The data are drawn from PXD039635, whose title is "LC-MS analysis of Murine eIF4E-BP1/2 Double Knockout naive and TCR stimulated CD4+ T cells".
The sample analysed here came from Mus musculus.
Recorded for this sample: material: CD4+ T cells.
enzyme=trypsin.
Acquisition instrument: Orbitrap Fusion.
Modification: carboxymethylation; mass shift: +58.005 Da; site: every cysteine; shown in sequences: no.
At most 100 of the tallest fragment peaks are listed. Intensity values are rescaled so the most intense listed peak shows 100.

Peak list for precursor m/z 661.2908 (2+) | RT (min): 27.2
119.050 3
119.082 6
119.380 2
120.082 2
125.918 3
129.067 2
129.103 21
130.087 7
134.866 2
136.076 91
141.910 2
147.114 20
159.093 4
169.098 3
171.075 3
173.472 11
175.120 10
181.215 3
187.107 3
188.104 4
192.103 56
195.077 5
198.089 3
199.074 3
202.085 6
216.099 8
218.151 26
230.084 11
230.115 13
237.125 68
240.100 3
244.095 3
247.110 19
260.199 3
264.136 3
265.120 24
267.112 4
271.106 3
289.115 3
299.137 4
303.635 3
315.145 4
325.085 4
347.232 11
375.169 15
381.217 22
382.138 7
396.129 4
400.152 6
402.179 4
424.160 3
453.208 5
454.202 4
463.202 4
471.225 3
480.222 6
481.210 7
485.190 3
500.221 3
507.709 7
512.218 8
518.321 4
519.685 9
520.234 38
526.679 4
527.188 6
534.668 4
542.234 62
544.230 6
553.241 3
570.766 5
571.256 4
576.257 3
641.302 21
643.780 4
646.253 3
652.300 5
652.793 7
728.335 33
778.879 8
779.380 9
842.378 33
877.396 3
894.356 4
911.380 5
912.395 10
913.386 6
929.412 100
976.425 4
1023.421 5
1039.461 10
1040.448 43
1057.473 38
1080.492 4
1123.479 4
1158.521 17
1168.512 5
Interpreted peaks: 129.103: y1-H2O, 130.087: y1-NH3, 136.076: Y immonium, 147.114: y1, 169.098: internal SV-H2O, 187.107: internal SV, 188.104: internal QS-CO, 198.089: internal QS-H2O, 202.085: internal SN, 216.099: internal QS, 218.151: y2, 230.115: internal TQ, 237.125: a2, 247.110: b2-H2O, 265.120: b2, 271.106: internal SNS-H2O, 289.115: internal SNS, 375.169: b3-H2O, 381.217: y3, 396.129: internal CYA, 424.160: internal VCY, 520.234: y9-H2O(2+), 542.234: y4, 571.256: y10-NH3(2+), 641.302: y5, 728.335: y6, 842.378: y7, 929.412: y8, 1039.461: y9-H2O, 1040.448: y9-NH3, 1057.473: y9, 1158.521: y10
Assignment: YTQSNSVCYAK
Match probability: 99%
Mods: only the fixed ones; Molecular formula: C56H84N14O21S; Monoisotopic mass: 1320.5656 Da; Precursor mass error: +1.1 ppm; Cleavages seen: 10 of 10